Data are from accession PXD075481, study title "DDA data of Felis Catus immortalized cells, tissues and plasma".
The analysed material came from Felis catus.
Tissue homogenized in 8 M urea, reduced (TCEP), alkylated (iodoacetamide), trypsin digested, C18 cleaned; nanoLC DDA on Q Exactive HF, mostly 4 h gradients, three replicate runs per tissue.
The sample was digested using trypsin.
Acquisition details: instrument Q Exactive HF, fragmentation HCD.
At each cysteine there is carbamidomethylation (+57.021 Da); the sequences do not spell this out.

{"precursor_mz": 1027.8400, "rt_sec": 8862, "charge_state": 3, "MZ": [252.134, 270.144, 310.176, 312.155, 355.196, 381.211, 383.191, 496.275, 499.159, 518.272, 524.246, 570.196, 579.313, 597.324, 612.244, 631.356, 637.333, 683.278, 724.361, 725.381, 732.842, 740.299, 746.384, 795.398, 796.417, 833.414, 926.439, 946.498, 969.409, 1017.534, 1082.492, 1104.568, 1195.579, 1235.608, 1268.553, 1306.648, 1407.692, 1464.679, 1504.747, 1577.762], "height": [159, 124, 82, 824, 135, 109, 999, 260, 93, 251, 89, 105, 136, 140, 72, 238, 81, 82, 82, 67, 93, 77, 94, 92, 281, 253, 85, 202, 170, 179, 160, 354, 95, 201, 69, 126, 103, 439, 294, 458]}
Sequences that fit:
1. [Delta:H(2)C(2)]-VADALTQAVAHMDDLPTAMSALSDLHAYK [90%]
Mods: an acetaldehyde adduct on the N-terminus | Monoisotopic mass: 3080.4947 Da | Precursor error: +1.1 ppm | Explained intensity: 84% | Observed mass: 3080.498 Da | Stretches of unproven order: V1-D3, V9-D14, Y28-K29
Marked peaks: 252.134: int(PTA-H2O); 270.144: int(PTA); 310.176: y2; 312.155: b3; 355.196: a4; 381.211: y3; 383.191: b4; 496.275: b5; 499.159: int(HMDD); 518.272: y4; 579.313: b6-H2O; 597.324: b6; 631.356: y5; 725.381: b7; 732.842: b14++; 746.384: y6; 796.417: b8; 833.414: y7; 946.498: y8; 1017.534: y9; 1104.568: y10; 1235.608: y11; 1306.648: y12; 1407.692: y13; 1464.679: b14; 1504.747: y14; 1577.762: b15